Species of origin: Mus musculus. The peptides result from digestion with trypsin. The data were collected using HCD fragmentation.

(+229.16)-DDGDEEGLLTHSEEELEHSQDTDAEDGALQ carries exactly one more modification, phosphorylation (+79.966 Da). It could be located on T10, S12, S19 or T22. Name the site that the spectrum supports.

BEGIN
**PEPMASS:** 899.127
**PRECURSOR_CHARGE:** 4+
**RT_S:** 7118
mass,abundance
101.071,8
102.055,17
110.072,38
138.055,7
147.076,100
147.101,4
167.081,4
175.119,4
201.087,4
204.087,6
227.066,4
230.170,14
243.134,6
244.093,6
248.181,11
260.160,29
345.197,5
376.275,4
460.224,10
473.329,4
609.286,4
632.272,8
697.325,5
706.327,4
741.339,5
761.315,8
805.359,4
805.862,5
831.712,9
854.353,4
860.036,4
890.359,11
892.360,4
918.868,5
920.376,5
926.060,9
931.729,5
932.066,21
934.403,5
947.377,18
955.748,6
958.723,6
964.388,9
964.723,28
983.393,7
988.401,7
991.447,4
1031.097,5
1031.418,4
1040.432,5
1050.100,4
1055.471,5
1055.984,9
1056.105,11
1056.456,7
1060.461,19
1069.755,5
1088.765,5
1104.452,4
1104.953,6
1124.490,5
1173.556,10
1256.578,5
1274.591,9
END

S12 is the site: (+229.16)-DDGDEEGLLTHS(+79.97)EEELEHSQDTDAEDGALQ. b11^2 at 706.327 and b10 at 1274.591: consistent with S12, not with T10. b13^2 at 854.353, b14^2 at 918.868 and b15^2 at 983.393 will fit S12 but will not fit S19. It is S12, and not T22, that fits b21^3 at 892.360, b14^2 at 918.868 and b15^2 at 983.393.

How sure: high, 85%
Could also be: (+229.16)-DDGDEEGLLT(+79.97)HSEEELEHSQDTDAEDGALQ, very low, 15%
Peak assignments, assuming the first: 147.076 is y1 +Q | 260.160 is y2 +L | 345.197 is b1 +(+229.16)-D | 460.224 is b2 +D | 632.272 is b4 +GD | 761.315 is b5 +E | 890.359 is b6 +E | 947.377 is b7 +G | 1060.461 is b8 +L | 1173.556 is b9 +L | 1274.591 is b10 +T | 706.327 is b11^2 +H | 854.353 is b13^2 +S(+79.97)E | 918.868 is b14^2 +E | 983.393 is b15^2 +E | 1104.452 is b17^2 +LE | 892.360 is b21^3 | 964.388 is b23^3 +TD | 243.134 is y2-NH3 | 1256.578 is b10-H2O | 697.325 is b11-H2O^2 | 805.359 is b13-H3PO4^2 | 934.403 is b15-H3PO4^2 | 1055.471 is b17-H3PO4^2 | 201.087 is internal AE | 244.093 is internal QD | 101.071 is imm(Q) | 102.055 is imm(E) | 110.072 is imm(H) | 230.170 is cleaved tag | 805.862 is b13-H3PO4^2 13C | 964.723 is b23^3 13C | 1104.953 is b17^2 13C